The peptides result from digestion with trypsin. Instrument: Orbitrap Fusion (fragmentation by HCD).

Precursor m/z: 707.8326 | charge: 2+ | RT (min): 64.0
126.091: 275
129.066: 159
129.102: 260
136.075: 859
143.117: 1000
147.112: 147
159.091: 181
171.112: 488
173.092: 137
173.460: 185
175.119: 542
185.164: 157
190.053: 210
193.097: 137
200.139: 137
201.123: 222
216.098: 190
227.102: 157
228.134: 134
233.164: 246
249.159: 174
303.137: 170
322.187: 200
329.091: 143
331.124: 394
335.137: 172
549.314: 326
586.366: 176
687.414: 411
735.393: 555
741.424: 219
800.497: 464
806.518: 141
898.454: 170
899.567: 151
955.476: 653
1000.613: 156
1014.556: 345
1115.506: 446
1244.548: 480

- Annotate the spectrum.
  136.075 is Y immonium, 143.117 is a2, 159.091 is W immonium, 171.112 is b2, 175.119 is y1, 200.139 is internal NL-CO, 228.134 is internal NL, 322.187 is y2, 549.314 is y4, 735.393 is y5, 898.454 is y6, 955.476 is y7, 1115.506 is y8, 1244.548 is y9

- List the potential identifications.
  AVEC[+57.0215]GYWNLFR [confident]

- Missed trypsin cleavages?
  None.